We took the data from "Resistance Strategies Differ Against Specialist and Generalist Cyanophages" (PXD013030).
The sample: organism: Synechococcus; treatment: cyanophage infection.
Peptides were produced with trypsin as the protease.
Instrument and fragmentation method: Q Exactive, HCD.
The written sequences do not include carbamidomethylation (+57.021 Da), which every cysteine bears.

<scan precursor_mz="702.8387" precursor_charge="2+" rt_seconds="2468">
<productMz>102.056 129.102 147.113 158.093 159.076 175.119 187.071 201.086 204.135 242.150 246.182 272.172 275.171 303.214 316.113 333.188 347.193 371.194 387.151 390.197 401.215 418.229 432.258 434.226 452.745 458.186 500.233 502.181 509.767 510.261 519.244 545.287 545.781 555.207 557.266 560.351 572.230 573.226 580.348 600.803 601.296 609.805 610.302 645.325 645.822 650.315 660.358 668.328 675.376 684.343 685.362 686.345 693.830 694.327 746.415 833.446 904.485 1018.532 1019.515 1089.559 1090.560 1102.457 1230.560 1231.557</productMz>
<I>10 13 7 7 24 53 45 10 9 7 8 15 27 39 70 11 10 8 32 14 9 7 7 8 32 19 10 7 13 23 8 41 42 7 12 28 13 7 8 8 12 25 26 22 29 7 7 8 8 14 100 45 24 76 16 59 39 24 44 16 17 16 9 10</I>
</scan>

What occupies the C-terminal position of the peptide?
Arginine (R)

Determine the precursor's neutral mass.
M = (m/z − 1.00728) × 2 = 1403.663 Da.

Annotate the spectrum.
694.33 is parent-17^2; 316.11 is b3; 833.45 is y7; 175.12 is y1; 187.07 is b2; 545.29 is y10^2; 904.49 is y8; 303.21 is y2; 387.15 is b4; 452.75 is y8^2; 645.82 is y12^2+i; 560.35 is y4; 610.30 is y11^2+i; 609.81 is y11^2; 159.08 is a2; 693.83 is parent-18^2; 1018.53 is y9; 645.33 is y12^2; 1090.56 is y10+i; 746.42 is y6; 1089.56 is y10; 1102.46 is b11; 572.23 is b6; 509.77 is y9^2; 601.30 is y11-17^2; 201.09 is int. AE; 1231.56 is b12+i; 102.06 is Imm-E; 1230.56 is b12; 675.38 is y5; 600.80 is y11-18^2; 432.26 is y3; 158.09 is y1-17; 555.21 is b6-17

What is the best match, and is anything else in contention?
DAEANASADKEKR [confident, 99%]

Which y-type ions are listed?
y1, y2, y3, y4, y5, y6, y7, y8, y9, y10, y11 and y12.

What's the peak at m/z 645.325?
That's y12^2 at m/z 645.325, in other words the last 12 residues (AEANASADKEKR), charge 2+.

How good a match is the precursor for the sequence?
The theoretical m/z is 702.8393, which gives an error of -0.9 ppm.

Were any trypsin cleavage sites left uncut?
2 missed: after K10 and K12.